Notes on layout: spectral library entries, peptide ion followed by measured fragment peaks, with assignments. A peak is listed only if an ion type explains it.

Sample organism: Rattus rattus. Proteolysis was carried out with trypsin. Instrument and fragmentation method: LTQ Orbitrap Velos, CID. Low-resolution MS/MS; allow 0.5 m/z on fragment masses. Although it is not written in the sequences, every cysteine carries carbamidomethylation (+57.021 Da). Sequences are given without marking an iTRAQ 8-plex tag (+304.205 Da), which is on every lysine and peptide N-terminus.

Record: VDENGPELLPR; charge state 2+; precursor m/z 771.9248
(255.21,10) [y2-NH3+]
(272.23,23) [y2+]
(376.41,13) [a1+]
(385.36,10) [y3+]
(404.34,52) [b1+]
(498.38,40) [y4+]
(499.37,9) [y4+ isotope]
(519.31,100) [b2+]
(520.35,18) [b2+ isotope]
(648.38,22) [b3+]
(724.54,18) [y6+]
(781.53,24) [y7+]
(819.50,10) [b5+]
(895.60,38) [y8+]
(896.55,14) [y8+ isotope]
(1006.65,19) [y9-H2O+]
(1024.62,83) [y9+]
(1025.61,45) [y9+ isotope]
(1045.58,26) [b7+]
(1046.60,13) [b7+ isotope]
(1139.62,61) [y10+]
(1140.64,35) [y10+ isotope]
(1158.62,11) [b8+]
(1271.64,19) [b9+]
(1272.63,14) [b9+ isotope]
Probability: 0.99

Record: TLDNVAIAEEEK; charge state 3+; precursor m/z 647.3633
(424.41,21) [b5++]
(451.40,100) [y1+]
(452.41,11) [y1+ isotope]
(460.01,44) [b6++]
(512.00,9) [y6++]
(516.46,51) [b7++]
(551.99,52) [b8++]
(562.43,14) [y2-H2O+]
(580.46,78) [y2+]
(581.38,36) [y2+ isotope]
(607.62,13) [b9-H2O++]
(616.60,10) [b9++]
(681.11,13) [b10++]
(691.46,19) [y3-H2O+]
(709.50,51) [y3+]
(710.44,9) [y3+ isotope]
(748.52,14) [b4+]
(820.64,8) [y4-H2O+]
(838.55,33) [y4+]
(839.58,9) [y4+ isotope]
(847.60,21) [b5+]
(909.61,26) [y5+]
(910.62,10) [y5+ isotope]
(918.64,66) [b6+]
(919.66,20) [b6+ isotope]
(1031.75,42) [b7+]
(1032.77,22) [b7+ isotope]
(1102.69,19) [b8+]
(1103.81,8) [b8+ isotope]
Probability: 0.99

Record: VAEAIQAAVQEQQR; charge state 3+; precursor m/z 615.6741
(303.35,10) [y2+]
(394.48,19) [y6++]
(404.39,6) [b1+]
(431.25,23) [y3+]
(494.27,100) [b7++]
(520.50,7) [y9-H2O++]
(529.76,76) [b8++ or y9++]
(543.36,7) [y4-NH3+]
(560.38,38) [y4+]
(670.54,7) [y5-H2O+]
(671.48,8) [y5-NH3+]
(675.50,27) [b4+]
(688.40,54) [y5+]
(707.87,14) [b11++]
(772.13,8) [b12++]
(787.48,37) [y6+]
(836.17,15) [b13++]
(841.52,6) [y7-NH3+]
(858.54,24) [y7+]
(916.56,7) [b6+]
(929.65,8) [y8+]
(987.73,7) [b7+]
(1058.73,19) [b8+]
(1157.73,13) [b9+]
Probability: 0.99